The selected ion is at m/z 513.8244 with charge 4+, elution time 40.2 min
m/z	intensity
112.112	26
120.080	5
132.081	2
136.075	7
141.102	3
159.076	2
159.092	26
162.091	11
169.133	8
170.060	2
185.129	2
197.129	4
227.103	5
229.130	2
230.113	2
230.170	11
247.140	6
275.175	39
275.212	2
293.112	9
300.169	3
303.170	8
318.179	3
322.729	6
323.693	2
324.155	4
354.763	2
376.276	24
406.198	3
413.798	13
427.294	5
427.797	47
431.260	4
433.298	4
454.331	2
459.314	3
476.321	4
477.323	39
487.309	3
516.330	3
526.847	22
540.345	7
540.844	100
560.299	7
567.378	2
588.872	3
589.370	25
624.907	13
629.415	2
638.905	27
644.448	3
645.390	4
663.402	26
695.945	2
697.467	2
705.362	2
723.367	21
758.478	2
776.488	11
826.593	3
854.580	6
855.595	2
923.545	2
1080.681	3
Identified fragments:
376.276 y1
477.323 y2
663.402 y3
776.488 y4
644.448 b2
322.729 b2²⁺
854.580 b4
427.797 b4²⁺
476.321 b5²⁺
1080.681 b6
540.844 b6²⁺
589.370 b7²⁺
638.905 b8²⁺
459.314 y2-H2O
645.390 y3-H2O
323.693 y3-NH3²⁺
758.478 y4-H2O
826.593 a4
169.133 int(PV-CO)
197.129 int(PV)
227.103 int(PE)
300.169 int(LW)
324.155 int(PEP)
159.092 Imm-W
230.170 intact tag
Match: [+229.1629]-GK[+229.1629]PLPEPVLWTK[+229.1629] - 0.99
Mods: a TMT 6/10/11-plex tag on the N-terminus, a TMT 6/10/11-plex tag on K2 and a TMT 6/10/11-plex tag on K12
Monoisotopic mass: 2051.2752 Da
Error: -3.2 ppm
Share of listed intensity explained: 61%
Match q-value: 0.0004
From protein: Cell adhesion molecule 2 (CADM2, Q8N3J6)
Neutral mass: 2051.268 Da
Stretches of unproven order: G1-K2, P3-L4

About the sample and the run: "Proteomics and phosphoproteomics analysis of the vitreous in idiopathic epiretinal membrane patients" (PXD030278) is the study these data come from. Species: Homo sapiens. Experimental condition: material: vitreous humor. The digest was prepared with trypsin. Precursors were fragmented using HCD; instrument: Orbitrap Exploris 480.